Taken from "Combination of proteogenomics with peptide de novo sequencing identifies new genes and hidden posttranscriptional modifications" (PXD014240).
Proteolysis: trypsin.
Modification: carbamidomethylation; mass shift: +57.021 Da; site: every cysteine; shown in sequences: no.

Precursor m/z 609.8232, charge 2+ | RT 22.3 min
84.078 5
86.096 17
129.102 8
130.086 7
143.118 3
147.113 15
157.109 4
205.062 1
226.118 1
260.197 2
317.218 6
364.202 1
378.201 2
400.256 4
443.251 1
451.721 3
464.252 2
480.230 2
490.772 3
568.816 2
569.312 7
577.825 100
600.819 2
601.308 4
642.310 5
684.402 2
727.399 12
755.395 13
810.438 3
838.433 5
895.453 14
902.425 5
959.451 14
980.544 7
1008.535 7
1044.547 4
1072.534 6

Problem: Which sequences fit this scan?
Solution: RQWGGGIM[Oxidation]GIK, confident, 99%

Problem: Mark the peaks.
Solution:
* 577.825 = parent-64^2
* 86.096 = imm. L/I
* 147.113 = y(1)
* 895.453 = b(9)-64
* 959.451 = b(9)
* 755.395 = b(7)
* 727.399 = a(7)
* 129.102 = y(1)-18
* 130.086 = y(1)-17
* 1008.535 = b(10)-64
* 1072.534 = b(10)
* 317.218 = y(3)
* 902.425 = b(8)
* 642.310 = b(6)
* 838.433 = b(8)-64
* 601.308 = parent-17^2
* 1044.547 = a(10)
* 400.256 = y(4)-64
* 451.721 = b(8)^2
* 600.819 = parent-18^2
* 260.197 = y(2)
* 464.252 = y(4)
* 480.230 = b(9)^2
* 684.402 = y(8)-64
* 378.201 = b(7)^2
* 443.251 = a(3)

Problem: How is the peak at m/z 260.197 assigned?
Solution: The annotation at m/z 260.197 is y(2), which stands for the last 2 residues (IK), charge 1+.

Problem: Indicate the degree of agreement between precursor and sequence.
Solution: The expected m/z is 609.8242, making the error -1.7 ppm.